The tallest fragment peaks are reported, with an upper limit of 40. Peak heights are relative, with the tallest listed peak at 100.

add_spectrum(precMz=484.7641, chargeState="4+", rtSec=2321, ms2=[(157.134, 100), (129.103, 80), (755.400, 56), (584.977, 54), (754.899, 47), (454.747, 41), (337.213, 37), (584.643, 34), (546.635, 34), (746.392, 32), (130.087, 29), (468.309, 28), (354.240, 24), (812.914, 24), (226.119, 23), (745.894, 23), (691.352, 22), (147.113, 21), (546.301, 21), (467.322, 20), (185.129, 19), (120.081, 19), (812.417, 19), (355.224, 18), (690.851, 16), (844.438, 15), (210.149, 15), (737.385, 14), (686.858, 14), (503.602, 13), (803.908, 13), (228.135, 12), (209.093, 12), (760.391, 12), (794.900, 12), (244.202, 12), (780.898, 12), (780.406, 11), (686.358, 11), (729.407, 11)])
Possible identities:
1. ALDKAFRPELREEFSK	0.90
PTMs: none; Molecular formula: C87H138N24O26; Explained intensity: 60%; Cleavages seen: 5 of 15; Protein match: 3 beta-hydroxysteroid dehydrogenase/Delta 5-->4-isomerase type 2 (HSD3B2, P26439); Precursor neutral mass: 1935.027 Da
Annotation:
120.081,imm. F
129.103,y1-H2O+
130.087,y1-NH3+
147.113,y1+
157.134,a2+
185.129,b2+
454.747,y7++
503.602,y12+++
546.301,y13+++
546.635,y13+++ 13C
584.643,y14+++
584.977,y14+++ 13C
745.894,y12-H2O++
746.392,y12-NH3++
754.899,y12++
755.400,y12++ 13C

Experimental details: Organism(s): Homo sapiens. The proteins had been digested by trypsin. Fragmentation technique: HCD.